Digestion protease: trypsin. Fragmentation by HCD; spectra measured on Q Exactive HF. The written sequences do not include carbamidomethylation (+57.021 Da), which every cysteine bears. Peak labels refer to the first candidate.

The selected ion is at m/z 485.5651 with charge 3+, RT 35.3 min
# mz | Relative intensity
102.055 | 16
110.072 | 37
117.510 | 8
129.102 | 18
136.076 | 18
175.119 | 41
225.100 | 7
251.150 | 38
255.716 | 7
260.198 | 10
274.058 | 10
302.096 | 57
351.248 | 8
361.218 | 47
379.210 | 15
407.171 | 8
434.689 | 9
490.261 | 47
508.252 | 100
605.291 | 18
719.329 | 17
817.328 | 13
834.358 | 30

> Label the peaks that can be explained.
y1 +R = 175.119 | y3 +SV = 361.218 | y4 +E = 490.261 | y5 +D = 605.291 | y6 +N = 719.329 | y7 +D = 834.358 | b2 +HL = 251.150 | b3 +Q = 379.210 | b4 +E = 508.252 | y7-NH3 = 817.328 | immonium E = 102.055 | immonium H = 110.072

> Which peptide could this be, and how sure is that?
1) HLQEIDNDESVR (very strong, 99%)

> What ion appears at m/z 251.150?
You are looking at b2 at m/z 251.150, which corresponds to the first 2 residues (HL), charge 1+.

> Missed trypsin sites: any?
There are none.

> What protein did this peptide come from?
Patatin-like protein 4 (PLP4, Q9FIY1), residues 39 to 50; it is shared, with other genes numbering 4.